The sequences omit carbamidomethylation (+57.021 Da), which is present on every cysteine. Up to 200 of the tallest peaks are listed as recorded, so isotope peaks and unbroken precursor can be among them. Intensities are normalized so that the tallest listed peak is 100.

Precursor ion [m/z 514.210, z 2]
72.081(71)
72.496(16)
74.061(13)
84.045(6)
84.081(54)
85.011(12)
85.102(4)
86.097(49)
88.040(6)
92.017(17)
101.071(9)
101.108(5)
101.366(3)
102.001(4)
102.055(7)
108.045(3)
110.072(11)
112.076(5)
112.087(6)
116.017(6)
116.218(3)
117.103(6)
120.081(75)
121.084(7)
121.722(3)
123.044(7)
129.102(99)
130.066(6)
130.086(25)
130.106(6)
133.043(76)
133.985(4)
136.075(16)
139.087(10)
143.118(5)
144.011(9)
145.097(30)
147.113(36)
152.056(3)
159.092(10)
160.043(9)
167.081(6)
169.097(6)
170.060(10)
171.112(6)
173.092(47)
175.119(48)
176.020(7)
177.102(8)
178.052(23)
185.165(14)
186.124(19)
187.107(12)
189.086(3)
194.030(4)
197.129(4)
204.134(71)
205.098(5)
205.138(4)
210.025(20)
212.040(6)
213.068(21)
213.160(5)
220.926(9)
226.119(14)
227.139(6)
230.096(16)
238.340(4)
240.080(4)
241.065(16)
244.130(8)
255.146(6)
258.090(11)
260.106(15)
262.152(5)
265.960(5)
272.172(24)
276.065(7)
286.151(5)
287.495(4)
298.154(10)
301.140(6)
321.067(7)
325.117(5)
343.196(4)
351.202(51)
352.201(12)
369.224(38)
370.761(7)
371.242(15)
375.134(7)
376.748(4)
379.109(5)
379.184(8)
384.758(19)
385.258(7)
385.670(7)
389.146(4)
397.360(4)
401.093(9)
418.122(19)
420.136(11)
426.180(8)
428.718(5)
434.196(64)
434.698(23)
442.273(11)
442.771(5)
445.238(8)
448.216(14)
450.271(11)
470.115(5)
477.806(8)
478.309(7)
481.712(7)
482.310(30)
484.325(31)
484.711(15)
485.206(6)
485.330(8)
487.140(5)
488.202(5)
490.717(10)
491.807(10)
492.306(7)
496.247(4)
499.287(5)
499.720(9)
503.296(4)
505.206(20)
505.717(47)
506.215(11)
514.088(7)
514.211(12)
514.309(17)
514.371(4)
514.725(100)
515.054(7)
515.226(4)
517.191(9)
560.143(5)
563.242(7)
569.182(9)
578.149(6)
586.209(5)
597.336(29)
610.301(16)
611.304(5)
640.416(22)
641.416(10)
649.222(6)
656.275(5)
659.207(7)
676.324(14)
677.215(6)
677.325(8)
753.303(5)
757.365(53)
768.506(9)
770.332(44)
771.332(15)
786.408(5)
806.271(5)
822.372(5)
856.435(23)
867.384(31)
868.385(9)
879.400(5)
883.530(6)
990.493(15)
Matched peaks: y1 +K at 147.113, y2 +G at 204.134, y3 +F at 351.202, y4 +V at 450.271, y5 +C at 610.301, y6 +C at 770.332, y6(2+) at 385.670, y7 +P at 867.384, y7(2+) at 434.196, b2 +CP at 258.090, b3 +C at 418.122, b4 +C at 578.149, b5 +V at 677.215, y1-H2O at 129.102, y1-NH3 at 130.086, y2-H2O at 186.124, y2-NH3 at 187.107, y6-NH3 at 753.303, b2-H2O at 240.080, b4-H2O at 560.143, b5-H2O at 659.207, b6-H2O at 806.271, a1 at 133.043, a2 at 230.096, a5 at 649.222, prec-H2O(2+) at 505.206, prec(2+) at 514.211, CCV internal at 420.136, PCCV internal at 517.191, immonium V at 72.081, immonium K-NH3 at 84.081, immonium K at 101.108, immonium F at 120.081, immonium F+i at 121.084, y1-H2O+i at 130.106, y2+i at 205.138, y7(2+)+i at 434.698, y5+i at 611.304, y6+i at 771.332, y7+i at 868.385
Sequence: CPCCVFGK (confidence 99%)
Elemental formula: C42H66N12O12S3
Calculated mass: 1026.4085 Da
Share of listed intensity explained: 39%
From protein: Opsin Rh1 (ninaE, P06002)
Precursor neutral mass: 1026.405 Da
Residues the ladder does not order: none
Likely interfering peptide: TAVCDIPPR [z=2] - b2 at 173.092, y1 at 175.119, y2 at 272.172, y3 at 369.224, y4 at 482.310, y5 at 597.336, y6 at 757.365, y7 at 856.435

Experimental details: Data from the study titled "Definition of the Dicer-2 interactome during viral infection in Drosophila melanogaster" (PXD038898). The sample derives from Drosophila melanogaster. Sample details: material: whole adult flies; extract: anti-GFP immunoprecipitate. The enzyme used for digestion was trypsin. Spectrometer: Q Exactive.